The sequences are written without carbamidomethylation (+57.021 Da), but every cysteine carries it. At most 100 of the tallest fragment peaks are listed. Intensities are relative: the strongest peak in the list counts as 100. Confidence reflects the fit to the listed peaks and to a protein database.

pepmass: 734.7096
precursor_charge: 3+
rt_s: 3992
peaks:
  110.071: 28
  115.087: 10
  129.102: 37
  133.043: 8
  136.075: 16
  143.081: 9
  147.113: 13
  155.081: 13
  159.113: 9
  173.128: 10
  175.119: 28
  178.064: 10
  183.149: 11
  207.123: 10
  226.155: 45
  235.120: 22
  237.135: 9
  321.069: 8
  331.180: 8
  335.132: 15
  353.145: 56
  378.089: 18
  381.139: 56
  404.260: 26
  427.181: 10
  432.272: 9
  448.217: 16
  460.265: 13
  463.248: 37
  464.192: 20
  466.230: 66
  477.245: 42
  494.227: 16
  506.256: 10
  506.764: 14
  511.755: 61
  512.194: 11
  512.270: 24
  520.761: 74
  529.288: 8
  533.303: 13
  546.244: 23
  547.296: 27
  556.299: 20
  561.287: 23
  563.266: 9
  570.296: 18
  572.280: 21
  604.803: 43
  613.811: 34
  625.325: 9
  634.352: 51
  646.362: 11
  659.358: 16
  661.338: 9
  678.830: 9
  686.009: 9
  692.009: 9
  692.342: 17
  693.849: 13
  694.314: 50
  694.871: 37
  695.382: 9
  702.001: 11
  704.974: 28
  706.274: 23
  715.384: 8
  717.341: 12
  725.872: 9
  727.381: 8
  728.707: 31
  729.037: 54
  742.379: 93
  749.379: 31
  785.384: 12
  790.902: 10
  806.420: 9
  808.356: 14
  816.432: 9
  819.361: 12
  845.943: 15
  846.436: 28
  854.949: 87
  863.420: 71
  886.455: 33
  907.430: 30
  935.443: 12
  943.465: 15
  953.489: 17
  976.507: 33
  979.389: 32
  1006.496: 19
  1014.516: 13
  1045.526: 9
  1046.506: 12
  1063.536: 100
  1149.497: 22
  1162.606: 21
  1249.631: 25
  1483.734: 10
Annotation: y1 (147.113); y3 (404.260); y4 (533.303); y5 (634.352); y6 (749.379); y7 (863.420); y8 (976.507); y9 (1063.536); y10 (1162.606); y11 (1249.631); y11++ (625.325); y12++ (693.849); y13 (1483.734); y13++ (742.379); y14++ (806.420); y15++ (854.949); y18+++ (659.358); b4 (381.139); b5 (494.227); b8 (816.432); b9 (953.489); b9++ (477.245); b10++ (520.761); b11++ (570.296); b12++ (613.811); b14++ (727.381); y1-H2O (129.102); y9-H2O (1045.526); y9-NH3 (1046.506); y15-H2O++ (845.943); y15-NH3++ (846.436); b10-H2O++ (511.755); b11-H2O++ (561.287); b12-H2O++ (604.803); b13-H2O++ (661.338); a4 (353.145); a5 (466.230); precursor-H2O+++ (728.707); precursor-NH3+++ (729.037); int GP (155.081); int PH-CO (207.123); int PK (226.155); int PH (235.120); int PKPH (460.265); int PKPHS (547.296); int PKPHSV (646.362); immonium H (110.071)
Shortlist:
  (pyro)-QDGPLPKPHSVSLNDTETRK (confidence 99%)
Elemental formula: C94H152N28O33
Mass error: -0.3 ppm
Intensity explained: 64%
Cleavages seen: 16 of 19
Protein's organism: Mus musculus
Stretches of unproven order: Q1-D2, G3-P4, T18-R19

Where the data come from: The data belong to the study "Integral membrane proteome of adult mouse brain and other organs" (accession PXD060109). Species of origin: Mus musculus. Sample details: genotype: wild type; material: intestine; extract: integral membrane fraction (carbonate-extracted); time: adult. Enzyme used for proteolysis: trypsin.